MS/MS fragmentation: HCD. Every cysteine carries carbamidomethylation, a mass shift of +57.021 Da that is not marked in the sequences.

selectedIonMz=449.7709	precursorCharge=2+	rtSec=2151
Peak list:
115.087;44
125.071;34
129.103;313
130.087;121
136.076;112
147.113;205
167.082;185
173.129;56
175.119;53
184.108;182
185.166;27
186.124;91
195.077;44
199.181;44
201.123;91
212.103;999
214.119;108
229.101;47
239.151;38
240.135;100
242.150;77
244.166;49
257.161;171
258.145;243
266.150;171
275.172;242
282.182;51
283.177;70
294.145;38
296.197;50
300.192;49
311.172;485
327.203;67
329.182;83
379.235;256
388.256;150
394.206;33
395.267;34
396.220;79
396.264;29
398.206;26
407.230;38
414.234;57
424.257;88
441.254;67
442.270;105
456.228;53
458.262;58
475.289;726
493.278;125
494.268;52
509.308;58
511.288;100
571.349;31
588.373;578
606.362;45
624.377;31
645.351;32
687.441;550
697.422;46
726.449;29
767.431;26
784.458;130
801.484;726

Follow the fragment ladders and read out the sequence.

Precursor at m/z 449.7709 and 2+, hence neutral mass 897.527 Da.

For the y series, read from the C-terminus and start from water plus a proton (19.018):
y1 147.113: +128.095 = K
y2 275.172: +128.059 = Q
y3 388.256: +113.084 = L/I
y4 475.289: +87.033 = S
y5 588.373: +113.084 = L/I
y6 687.441: +99.068 = V
y7 801.484: +114.043 = N
Going from the last y ion to the whole peptide (MH+): 97.05 = P

Starting from a proton (1.007), the b series reads from the N-terminus:
b2 212.103: +211.096 = a gap that could be N + P
b3 311.172: +99.069 = V
b4 424.257: +113.085 = L/I
b5 511.288: +87.031 = S
b6 624.377: +113.089 = L/I
Gap between the last b ion and the whole peptide (MH+, less water): 256.15 = a gap that could be K + Q

The spectrum matches PNVISLQK, whose calculated mass is 897.528 Da. The ladders do not distinguish L from I.

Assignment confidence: 0.99
Marked peaks: y1 = 147.113 | y2 = 275.172 | y3 = 388.256 | y4 = 475.289 | y5 = 588.373 | y6 = 687.441 | y7 = 801.484 | b2 = 212.103 | b3 = 311.172 | b4 = 424.257 | b5 = 511.288 | b6 = 624.377 | y1-H2O = 129.103 | y1-NH3 = 130.087 | y2-H2O = 257.161 | y2-NH3 = 258.145 | y4-NH3 = 458.262 | y5-NH3 = 571.349 | y7-NH3 = 784.458 | b2-NH3 = 195.077 | b3-NH3 = 294.145 | b4-NH3 = 407.230 | b5-H2O = 493.278 | b6-H2O = 606.362 | a2 = 184.108 | a3 = 283.177 | a4 = 396.264 | p-NH3²⁺ = 441.254 | int IS-CO = 173.129 | int NV-CO = 186.124 | int IS = 201.123 | int NV = 214.119 | int LQ = 242.150 | int VIS-H2O = 282.182 | int VIS = 300.192 | int NVI = 327.203 | int SLQ = 329.182 | int NVIS = 414.234 | int ISLQ = 442.270